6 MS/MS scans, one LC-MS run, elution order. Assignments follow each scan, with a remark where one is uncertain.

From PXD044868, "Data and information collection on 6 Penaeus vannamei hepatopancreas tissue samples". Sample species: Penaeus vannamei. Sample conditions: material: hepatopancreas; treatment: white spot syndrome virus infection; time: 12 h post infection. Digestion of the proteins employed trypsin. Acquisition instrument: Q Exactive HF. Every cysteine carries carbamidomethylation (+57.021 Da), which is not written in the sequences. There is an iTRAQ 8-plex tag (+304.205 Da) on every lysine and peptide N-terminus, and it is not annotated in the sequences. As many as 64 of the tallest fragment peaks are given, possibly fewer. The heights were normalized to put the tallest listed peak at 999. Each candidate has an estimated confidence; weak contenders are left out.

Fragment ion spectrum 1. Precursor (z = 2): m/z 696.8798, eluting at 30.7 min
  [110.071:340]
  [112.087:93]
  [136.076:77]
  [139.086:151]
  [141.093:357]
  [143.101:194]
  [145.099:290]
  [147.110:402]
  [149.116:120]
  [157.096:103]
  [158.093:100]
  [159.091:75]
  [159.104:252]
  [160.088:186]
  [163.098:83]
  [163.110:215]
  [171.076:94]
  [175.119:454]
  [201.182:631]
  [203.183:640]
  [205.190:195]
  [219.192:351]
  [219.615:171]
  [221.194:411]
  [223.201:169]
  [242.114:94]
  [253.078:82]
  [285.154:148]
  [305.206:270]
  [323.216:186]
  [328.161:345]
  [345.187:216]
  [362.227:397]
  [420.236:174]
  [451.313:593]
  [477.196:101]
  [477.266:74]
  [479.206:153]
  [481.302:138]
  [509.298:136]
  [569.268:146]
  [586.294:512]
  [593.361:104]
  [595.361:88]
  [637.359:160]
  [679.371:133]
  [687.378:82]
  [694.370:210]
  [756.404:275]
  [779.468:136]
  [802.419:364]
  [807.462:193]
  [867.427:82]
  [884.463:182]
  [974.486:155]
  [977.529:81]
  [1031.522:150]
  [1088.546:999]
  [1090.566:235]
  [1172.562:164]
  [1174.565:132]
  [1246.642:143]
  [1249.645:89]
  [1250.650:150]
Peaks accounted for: R-NH3 immonium 112.09, y1-NH3 158.09, y1 175.12, internal-P[Oxidation]GA 242.11, y3-NH3 328.16, y3 345.19, b1 362.23, a2 481.30, b2 509.30, y6-NH3 569.27, y6 586.29, b3 637.36, b4 694.37, y8 756.40, a5 779.47, b5 807.46, y9-NH3 867.43, y9 884.46, b7 977.53, y10 1031.52
Peptide matches:
#1 GFQGLP[Oxidation]GAP[Oxidation]GR | 0.75
#2 anything else | 0.25

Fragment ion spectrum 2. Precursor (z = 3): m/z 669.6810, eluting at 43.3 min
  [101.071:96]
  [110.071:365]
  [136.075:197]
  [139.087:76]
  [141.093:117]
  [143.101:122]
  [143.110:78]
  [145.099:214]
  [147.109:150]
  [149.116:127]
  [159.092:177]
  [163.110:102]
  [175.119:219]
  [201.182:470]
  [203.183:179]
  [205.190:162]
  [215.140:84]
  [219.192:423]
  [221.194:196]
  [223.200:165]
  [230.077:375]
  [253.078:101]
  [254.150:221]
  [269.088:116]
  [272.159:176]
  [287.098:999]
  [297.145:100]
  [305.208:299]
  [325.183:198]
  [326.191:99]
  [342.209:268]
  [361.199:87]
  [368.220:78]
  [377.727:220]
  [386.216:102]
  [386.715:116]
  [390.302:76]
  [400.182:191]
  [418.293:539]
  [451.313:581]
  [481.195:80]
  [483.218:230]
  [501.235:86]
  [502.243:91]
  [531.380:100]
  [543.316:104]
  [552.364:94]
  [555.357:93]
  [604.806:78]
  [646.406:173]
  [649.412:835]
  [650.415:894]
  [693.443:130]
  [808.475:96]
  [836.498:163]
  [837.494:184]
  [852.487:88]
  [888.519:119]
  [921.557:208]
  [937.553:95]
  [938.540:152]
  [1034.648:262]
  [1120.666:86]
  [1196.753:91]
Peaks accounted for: -
Peptide matches: no peptide assigned

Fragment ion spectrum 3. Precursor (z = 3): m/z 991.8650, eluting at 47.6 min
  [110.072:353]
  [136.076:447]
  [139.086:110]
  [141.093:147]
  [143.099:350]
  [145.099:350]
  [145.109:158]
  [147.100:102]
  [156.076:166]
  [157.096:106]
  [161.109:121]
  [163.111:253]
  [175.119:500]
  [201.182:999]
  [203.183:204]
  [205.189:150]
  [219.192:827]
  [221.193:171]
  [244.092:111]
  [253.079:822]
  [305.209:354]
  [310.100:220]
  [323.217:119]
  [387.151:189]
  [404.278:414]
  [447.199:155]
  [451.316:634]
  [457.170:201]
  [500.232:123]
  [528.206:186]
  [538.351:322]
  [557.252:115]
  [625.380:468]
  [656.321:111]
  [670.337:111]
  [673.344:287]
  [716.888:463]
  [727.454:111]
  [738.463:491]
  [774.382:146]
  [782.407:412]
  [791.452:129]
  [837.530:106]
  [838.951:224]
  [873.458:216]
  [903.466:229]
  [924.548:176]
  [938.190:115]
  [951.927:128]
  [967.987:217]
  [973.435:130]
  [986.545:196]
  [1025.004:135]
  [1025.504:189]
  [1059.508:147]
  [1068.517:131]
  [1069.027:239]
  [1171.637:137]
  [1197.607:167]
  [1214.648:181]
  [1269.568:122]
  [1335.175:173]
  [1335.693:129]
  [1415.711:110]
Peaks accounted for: tag ion 305.21, b1 404.28, y1 451.32, y2 538.35, y3 625.38, b10++ 716.89, y4 738.46, b11++ 782.41, y5 837.53, b12++ 838.95, b13++ 903.47, b14++ 967.99, b15++ 1025.00, b15++ M+1 1025.50, b16-H2O++ 1059.51, b16++ 1068.52, b16++ M+1 1069.03, b8-NH3 1214.65
Peptide matches:
#1 VMVRPWTGSNMLEENSVLSSK as its M+1 isotope | 0.90
#2 VMVRPWTGSNMLEEN[Deamidated]SVLSSK | 0.05
A deamidated peptide is hard to tell from a heavier isotope of the unmodified one.
Mods: only the fixed ones

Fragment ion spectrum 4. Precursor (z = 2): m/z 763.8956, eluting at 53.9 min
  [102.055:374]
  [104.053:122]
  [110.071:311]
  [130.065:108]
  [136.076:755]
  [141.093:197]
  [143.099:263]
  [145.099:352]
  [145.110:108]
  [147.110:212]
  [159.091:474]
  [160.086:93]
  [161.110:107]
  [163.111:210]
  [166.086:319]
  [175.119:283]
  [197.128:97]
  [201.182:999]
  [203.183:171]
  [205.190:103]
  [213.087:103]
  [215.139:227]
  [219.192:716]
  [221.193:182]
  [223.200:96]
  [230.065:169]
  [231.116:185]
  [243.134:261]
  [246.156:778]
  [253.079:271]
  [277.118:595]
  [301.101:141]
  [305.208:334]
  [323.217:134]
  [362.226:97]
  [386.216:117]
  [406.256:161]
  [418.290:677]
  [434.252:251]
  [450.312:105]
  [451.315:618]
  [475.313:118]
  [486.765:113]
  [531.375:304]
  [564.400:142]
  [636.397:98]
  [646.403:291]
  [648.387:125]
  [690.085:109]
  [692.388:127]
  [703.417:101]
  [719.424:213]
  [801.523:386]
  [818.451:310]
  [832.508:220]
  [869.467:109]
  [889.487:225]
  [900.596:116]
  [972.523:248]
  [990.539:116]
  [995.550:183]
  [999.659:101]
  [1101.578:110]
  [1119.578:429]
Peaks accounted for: E immonium 102.06, y1 166.09, y2-H2O 277.12, tag ion 305.21, b1 418.29, b2 531.38, b3 646.40, b4 703.42, b5 818.45, b6 889.49, b7-H2O 972.52, b7 990.54, b8-H2O 1101.58, b8 1119.58
Peptide matches:
#1 IIDGDATEIEF | 0.99
Mods: only the fixed ones
Mass error: -3.4 ppm

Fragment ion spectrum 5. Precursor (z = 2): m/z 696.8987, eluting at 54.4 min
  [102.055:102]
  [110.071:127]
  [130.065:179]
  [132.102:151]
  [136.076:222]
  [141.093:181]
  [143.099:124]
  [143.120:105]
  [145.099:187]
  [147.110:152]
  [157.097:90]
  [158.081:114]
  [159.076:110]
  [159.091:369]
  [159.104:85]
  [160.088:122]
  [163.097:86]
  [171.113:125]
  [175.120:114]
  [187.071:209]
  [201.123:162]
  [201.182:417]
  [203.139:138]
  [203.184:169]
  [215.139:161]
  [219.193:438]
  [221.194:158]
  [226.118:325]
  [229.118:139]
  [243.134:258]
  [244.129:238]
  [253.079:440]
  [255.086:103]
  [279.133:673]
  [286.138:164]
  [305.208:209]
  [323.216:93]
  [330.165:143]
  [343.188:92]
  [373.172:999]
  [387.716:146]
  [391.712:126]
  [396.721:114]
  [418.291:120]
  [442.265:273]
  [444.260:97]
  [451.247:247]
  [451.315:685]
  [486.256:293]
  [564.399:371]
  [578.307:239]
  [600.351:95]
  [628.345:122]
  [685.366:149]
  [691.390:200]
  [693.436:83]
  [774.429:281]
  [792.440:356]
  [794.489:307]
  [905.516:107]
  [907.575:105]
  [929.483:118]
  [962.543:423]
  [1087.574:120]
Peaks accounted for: y1 132.10, y2 203.14, b3 578.31, b4 691.39, b5-H2O 774.43, b5 792.44, b6 905.52, b7 962.54
Peptide matches:
#1 GTDLTLGIDAL | 0.90
Mods: only the fixed ones
Mass error: +1.0 ppm

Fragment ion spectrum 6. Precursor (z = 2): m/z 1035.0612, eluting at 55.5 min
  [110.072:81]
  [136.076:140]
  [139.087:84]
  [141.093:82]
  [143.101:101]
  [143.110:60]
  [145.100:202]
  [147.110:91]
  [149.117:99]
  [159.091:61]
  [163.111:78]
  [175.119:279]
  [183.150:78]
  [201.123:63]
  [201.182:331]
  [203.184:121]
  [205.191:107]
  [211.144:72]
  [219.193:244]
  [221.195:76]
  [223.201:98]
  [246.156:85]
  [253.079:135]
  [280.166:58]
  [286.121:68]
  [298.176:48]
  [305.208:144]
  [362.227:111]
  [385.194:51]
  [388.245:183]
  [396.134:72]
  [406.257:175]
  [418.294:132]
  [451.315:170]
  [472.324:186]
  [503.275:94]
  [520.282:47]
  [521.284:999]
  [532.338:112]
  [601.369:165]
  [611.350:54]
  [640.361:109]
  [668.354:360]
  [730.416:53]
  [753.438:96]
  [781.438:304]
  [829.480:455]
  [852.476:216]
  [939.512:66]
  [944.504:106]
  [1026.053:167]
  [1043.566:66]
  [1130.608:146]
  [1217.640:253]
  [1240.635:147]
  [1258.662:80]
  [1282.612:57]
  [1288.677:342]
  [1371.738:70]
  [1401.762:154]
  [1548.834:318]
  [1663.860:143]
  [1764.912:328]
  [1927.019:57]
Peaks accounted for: y1 175.12, y2 246.16, b1 406.26, y4 472.32, b2-H2O 503.28, b2 521.28, y5 601.37, a3 640.36, b3 668.35, y6 730.42, b4 781.44, y7 829.48, b5 852.48, b6 939.51, y8 944.50, precursor-H2O++ 1026.05, y9 1043.57, y10 1130.61, y11 1217.64, b9 1240.64, y12 1288.68, y13 1401.76, y14 1548.83, y15 1663.86
Peptide matches:
#1 TDFLASSVDVEELIAR | 0.99
Mods: only the fixed ones
Mass error: +4.0 ppm